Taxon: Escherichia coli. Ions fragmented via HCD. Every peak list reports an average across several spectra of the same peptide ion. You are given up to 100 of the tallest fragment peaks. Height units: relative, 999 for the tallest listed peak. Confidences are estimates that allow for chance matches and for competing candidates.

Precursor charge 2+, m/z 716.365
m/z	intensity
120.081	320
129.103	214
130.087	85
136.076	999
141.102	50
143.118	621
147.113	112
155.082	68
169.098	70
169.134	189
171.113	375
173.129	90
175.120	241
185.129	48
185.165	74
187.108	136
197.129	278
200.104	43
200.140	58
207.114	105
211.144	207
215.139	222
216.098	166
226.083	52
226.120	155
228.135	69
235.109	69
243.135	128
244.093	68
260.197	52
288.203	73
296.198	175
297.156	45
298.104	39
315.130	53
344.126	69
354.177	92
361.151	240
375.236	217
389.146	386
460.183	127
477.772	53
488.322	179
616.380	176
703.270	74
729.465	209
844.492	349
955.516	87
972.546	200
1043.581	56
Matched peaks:
175.120  y1
288.203  y2
375.236  y3
488.322  y4
616.380  y5
729.465  y6
844.492  y7
972.546  y8
1043.581  y9
226.083  b2
389.146  b3
460.183  b4
703.270  b6
955.516  y8-NH3
477.772  y8-H2O++
361.151  a3
200.104  int(AQ)
207.114  int(YA-CO)
216.098  int(QD-CO)
235.109  int(YA)
244.093  int(QD)
315.130  int(AQD)
136.076  Imm-Y
Putative peptide: Q(pyro)NYAQDLQLSIR - 99%
Molecular formula: C62H98N18O21 | Calculated mass: 1430.7154 Da | Explained intensity: 51% | Species: Escherichia coli